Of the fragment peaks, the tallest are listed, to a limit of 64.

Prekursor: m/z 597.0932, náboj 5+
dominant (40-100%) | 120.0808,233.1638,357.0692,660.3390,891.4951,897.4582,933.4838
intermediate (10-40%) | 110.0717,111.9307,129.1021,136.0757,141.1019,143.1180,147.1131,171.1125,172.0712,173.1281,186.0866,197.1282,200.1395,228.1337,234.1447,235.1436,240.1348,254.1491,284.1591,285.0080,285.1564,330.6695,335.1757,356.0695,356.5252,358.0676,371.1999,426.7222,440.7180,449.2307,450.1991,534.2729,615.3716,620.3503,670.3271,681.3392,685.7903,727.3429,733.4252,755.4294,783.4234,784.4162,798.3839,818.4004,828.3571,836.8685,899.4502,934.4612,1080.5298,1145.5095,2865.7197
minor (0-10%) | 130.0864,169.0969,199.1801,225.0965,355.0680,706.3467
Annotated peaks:
* 147.11 = y(1)
* 234.14 = y(2)
* 371.20 = y(3)
* 534.27 = y(4)
* 681.34 = y(5)
* 818.40 = y(6)
* 836.87 = y(13)(2+)
* 171.11 = b(2)
* 670.33 = b(7)
* 783.42 = b(8)
* 897.46 = b(9)
* 449.23 = b(9)(2+)
* 129.10 = y(1)-18
* 130.09 = y(1)-17
* 685.79 = y(10)-18(2+)
* 828.36 = y(13)-17(2+)
* 440.72 = b(9)-17(2+)
* 143.12 = a(2)
* 285.16 = int. NLG
* 110.07 = imm. H
* 120.08 = imm. F
* 136.08 = imm. Y
Ranked matches: {"VAAAHGYLNLGQIGNLEDYYHFYHSK with an M+1 precursor": "good"}
Calculated mass: 2979.4304 Da; Matched intensity: 40%; Protein match: Proprotein convertase subtilisin/kexin type 6 (PCSK6, P29122); Residues: 88-113; Precursor neutral mass: 2980.430 Da (M+1 peak)

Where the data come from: The sample comes from Homo sapiens. Proteins were proteolysed with trypsin. Which fragmentation method? HCD.